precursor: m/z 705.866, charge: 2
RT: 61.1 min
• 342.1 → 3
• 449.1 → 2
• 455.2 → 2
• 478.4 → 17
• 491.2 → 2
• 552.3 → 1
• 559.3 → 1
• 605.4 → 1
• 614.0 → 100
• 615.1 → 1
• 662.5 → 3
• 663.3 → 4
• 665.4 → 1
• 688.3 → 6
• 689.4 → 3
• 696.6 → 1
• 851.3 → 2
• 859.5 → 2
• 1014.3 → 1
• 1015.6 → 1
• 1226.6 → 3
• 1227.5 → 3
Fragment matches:
  552.3 y5
  1226.6 y11
  614.0 y11++
  859.5 b8
Proposed peptide: LAPDYDALDVANK[Label:13C(6)]
Reliability: 0.90
PTMs: a heavy SILAC label on K13
Theoretical neutral mass: 1409.7134 Da
Bond coverage: 2 of 12
Source protein: Large ribosomal subunit protein uL23 (Rpl23a, P62751)
Residues: 140-152
Stretches of unproven order: L1-A2, P3-L8, D9-K13

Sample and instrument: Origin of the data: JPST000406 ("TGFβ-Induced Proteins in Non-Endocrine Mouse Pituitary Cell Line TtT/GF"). The sample is from Mus musculus. Experimental condition: strain: TtT/GF; material: cultured cells; silac mix: vehicle (light) and SB431542 TGFβ receptor I inhibitor (heavy); fraction: fraction 1. Cleavage enzyme: trypsin. The mass spectrometer was LTQ Orbitrap. MS2 resolution: low (0.5 m/z tolerance).